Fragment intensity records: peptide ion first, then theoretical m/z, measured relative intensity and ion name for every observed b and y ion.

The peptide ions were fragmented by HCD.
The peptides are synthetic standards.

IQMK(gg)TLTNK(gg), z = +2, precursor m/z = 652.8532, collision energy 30
242.150	90	b2
261.156	100	y1
373.190	7	b3
375.199	42	y2
476.246	40	y3
532.282	8	y7 2+
589.330	15	y4
596.311	10	y8 2+
615.328	14	b4
690.378	27	y5
716.376	10	b5
829.460	10	b6
930.508	10	b7
932.516	35	y6
1063.556	82	y7

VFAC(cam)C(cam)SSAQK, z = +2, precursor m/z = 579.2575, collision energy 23
147.113	7	y1
247.144	49	b2
275.171	3	y2
318.181	14	b3
346.208	3	y3
420.671	7	y7 2+
433.241	4	y4
456.189	24	y8 2+
478.212	5	b4
520.273	6	y5
529.723	36	y9 2+
680.303	17	y6
840.334	32	y7
911.371	100	y8
1011.402	4	b9
1058.439	10	y9

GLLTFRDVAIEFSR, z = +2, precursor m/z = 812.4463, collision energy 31
171.113	14	b2
175.119	44	y1
262.151	9	y2
284.197	13	b3
385.245	10	b4
409.219	53	y3
487.277	3	b9 2+
538.262	14	y4
543.819	3	b10 2+
620.328	7	y10 2+
651.346	8	y5
670.852	6	y11 2+
688.414	12	b6
722.383	20	y6
727.394	5	y12 2+
783.936	5	y13 2+
803.441	100	b7
821.452	44	y7
902.509	7	b8
936.479	27	y8
973.547	17	b9
1086.631	23	b10
1215.673	45	b11
1362.742	5	b12
1449.774	13	b13

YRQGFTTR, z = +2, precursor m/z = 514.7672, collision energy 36
175.119	94	y1
276.167	10	y2
320.172	34	b2
355.185	2	y6 2+
377.214	10	y3
433.236	16	y7 2+
448.230	2	b3
505.252	11	b4
524.283	15	y4
581.304	66	y5
652.320	36	b5
709.363	100	y6
753.368	24	b6
854.416	16	b7

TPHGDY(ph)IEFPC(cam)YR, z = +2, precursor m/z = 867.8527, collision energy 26
175.119	2	y1
336.167	3	b3
595.266	9	y4
742.334	3	y5
768.802	100	y11 2+
817.329	5	y12 2+
871.377	2	y6
993.371	1	b8
1140.440	4	b9
1342.517	1	y9
1399.539	6	y10

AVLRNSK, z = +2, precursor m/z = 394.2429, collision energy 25
147.113	13	y1
171.113	27	b2
234.145	6	y2
309.190	19	y5 2+
348.188	2	y3
358.724	27	y6 2+
440.298	4	b4
504.289	14	y4
554.341	10	b5
617.373	100	y5
641.373	18	b6
716.441	8	y6

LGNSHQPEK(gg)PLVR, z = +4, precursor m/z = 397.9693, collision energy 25
171.113	6	b2
175.119	8	y1
242.666	20	y4 2+
255.127	1	b5 2+
274.187	16	y2
319.156	4	b6 2+
363.735	4	y5 2+
369.184	4	b9 3+
387.271	10	y3
432.204	3	b8 2+
435.574	3	y10 3+
439.230	2	b11 3+
473.588	20	y11 3+
476.782	14	y7 2+
484.324	100	y4
492.595	25	y12 3+
509.247	3	b5
553.273	1	b9 2+
601.799	2	b10 2+
609.341	2	y9 2+
637.305	6	b6
652.857	5	y10 2+
709.879	2	y11 2+
726.462	4	y5
863.401	3	b8
952.557	1	y7

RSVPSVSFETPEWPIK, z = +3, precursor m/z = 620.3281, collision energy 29
147.113	29	y1
220.634	3	b4 2+
260.197	4	y2
272.168	1	y4 2+
343.209	21	b3
357.201	10	b7 2+
357.250	44	y3
385.216	31	y6 2+
435.740	13	y7 2+
495.256	6	b9 2+
527.294	39	b5
543.329	24	y4
545.780	10	b10 2+
626.362	63	b6
672.372	10	y5
710.361	1	y12 2+
713.394	69	b7
769.424	100	y6
800.394	7	b14 2+
860.462	27	b8
870.472	50	y7
989.505	23	b9
999.515	30	y8
1090.553	11	b10
1146.583	10	y9
1233.615	9	y10
1316.648	4	b12